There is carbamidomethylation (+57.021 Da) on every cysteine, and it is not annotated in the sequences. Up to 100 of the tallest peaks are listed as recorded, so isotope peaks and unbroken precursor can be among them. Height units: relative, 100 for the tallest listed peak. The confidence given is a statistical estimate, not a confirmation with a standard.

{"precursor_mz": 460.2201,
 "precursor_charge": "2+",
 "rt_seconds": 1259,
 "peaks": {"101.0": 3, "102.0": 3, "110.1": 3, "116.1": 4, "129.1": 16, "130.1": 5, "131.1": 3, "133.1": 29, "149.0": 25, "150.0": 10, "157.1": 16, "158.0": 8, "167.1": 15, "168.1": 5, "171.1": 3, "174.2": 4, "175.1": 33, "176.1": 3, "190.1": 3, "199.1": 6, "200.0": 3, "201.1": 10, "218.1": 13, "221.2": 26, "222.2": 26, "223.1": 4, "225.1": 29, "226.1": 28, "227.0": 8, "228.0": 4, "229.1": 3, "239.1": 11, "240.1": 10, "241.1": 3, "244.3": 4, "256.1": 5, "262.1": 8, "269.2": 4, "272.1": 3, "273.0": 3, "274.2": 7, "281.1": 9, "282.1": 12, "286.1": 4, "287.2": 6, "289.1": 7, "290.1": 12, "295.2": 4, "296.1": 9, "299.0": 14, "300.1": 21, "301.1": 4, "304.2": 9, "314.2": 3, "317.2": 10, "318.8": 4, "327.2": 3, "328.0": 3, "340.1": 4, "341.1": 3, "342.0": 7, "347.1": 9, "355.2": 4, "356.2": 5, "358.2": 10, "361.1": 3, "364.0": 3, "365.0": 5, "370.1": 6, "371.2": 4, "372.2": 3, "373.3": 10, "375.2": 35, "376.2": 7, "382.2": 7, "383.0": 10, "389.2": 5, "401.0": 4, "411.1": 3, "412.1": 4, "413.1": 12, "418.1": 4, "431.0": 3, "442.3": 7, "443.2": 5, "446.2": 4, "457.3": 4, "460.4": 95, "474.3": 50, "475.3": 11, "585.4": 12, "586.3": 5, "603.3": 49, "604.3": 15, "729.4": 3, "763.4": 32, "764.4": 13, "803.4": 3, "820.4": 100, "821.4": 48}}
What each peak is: y1 (175.1), y2 (304.2), y3 (375.2), y4 (474.3), y5 (603.3), y6 (763.4), y7 (820.4), b2 (157.1), b3 (317.2), b4 (446.2), y2-NH3 (287.2), y3-NH3 (358.2), y4-NH3 (457.3), b3-H2O (299.0), a2 (129.1), a3 (289.1), y3 13C (376.2), y4 13C (475.3), y5 13C (604.3), y6 13C (764.4), y7 13C (821.4)
Candidate: VGCEVAER
How sure: confident
Modified residues: only the fixed ones
Elemental formula: C36H62N12O14S
Monoisotopic mass: 918.4229 Da
Precursor mass error: +3.0 ppm
Taxon: Trypanosoma brucei
Order taken from the database: none

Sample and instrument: The sample was obtained from Trypanosoma brucei. Conditions of this sample: strain: procyclic form 29-13; material: mitochondrial extract; extract: streptavidin pulldown of biotinylated proteins; genotype: RESC6-TurboID, RESC14 RNAi. Enzymatic digestion was performed using trypsin. Spectra were recorded on Orbitrap Fusion Lumos using HCD fragmentation. Expect fragment mass errors of up to 0.5 m/z.